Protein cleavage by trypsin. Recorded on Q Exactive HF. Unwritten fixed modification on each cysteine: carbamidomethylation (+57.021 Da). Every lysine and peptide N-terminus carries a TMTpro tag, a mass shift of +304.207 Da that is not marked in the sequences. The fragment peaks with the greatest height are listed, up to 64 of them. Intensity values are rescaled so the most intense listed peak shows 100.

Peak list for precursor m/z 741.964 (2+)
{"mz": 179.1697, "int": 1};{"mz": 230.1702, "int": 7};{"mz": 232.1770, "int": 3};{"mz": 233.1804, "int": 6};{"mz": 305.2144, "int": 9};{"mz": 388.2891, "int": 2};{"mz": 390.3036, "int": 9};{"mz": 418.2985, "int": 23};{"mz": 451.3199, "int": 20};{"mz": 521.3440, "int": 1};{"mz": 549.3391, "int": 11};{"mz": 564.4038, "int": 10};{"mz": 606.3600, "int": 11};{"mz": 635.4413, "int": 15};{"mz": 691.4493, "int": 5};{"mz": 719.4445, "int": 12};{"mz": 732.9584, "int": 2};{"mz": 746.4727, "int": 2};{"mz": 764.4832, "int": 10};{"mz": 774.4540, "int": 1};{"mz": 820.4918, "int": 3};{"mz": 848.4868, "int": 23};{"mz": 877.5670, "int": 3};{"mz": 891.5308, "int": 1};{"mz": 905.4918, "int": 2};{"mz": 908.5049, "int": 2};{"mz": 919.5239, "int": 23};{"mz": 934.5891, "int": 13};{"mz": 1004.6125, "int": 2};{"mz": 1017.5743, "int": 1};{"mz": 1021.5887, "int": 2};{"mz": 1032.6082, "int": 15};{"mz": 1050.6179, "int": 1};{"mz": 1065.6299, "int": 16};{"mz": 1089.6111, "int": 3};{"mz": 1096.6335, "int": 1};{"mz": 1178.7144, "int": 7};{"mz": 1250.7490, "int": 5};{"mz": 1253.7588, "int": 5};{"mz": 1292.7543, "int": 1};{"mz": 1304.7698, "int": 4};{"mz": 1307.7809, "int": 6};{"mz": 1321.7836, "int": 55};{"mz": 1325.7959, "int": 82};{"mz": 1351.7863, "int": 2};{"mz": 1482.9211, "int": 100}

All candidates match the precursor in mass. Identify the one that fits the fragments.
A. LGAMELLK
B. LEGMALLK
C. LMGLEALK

C, which is LMGLEALK.

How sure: 99%
Peak annotations: 451.32: y1; 564.40: y2; 635.44: y3; 764.48: y4; 877.57: y5; 934.59: y6; 1065.63: y7; 418.30: b1; 549.34: b2; 606.36: b3; 719.44: b4; 848.49: b5; 919.52: b6; 1032.61: b7; 746.47: y4-H2O; 390.30: a1; 521.34: a2; 691.45: a4; 820.49: a5; 891.53: a6; 1004.61: a7; 732.96: parent-H2O++; 1482.92: parent; 305.21: whole tag